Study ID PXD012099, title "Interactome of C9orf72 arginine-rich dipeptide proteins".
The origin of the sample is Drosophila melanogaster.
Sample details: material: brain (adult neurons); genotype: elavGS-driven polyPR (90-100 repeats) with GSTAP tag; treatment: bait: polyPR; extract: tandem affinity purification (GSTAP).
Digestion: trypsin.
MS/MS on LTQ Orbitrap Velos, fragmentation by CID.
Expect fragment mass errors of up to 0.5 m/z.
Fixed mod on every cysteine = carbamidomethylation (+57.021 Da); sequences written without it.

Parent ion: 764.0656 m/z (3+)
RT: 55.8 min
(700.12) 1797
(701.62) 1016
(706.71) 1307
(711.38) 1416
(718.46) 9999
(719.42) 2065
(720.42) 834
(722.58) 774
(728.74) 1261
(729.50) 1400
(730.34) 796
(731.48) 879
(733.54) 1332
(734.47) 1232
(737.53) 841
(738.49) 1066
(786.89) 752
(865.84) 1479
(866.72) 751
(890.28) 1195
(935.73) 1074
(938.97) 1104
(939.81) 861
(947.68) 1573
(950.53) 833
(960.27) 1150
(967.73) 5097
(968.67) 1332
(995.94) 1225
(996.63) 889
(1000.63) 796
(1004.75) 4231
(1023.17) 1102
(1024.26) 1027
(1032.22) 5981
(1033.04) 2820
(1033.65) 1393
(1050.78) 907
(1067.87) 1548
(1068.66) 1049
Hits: unknown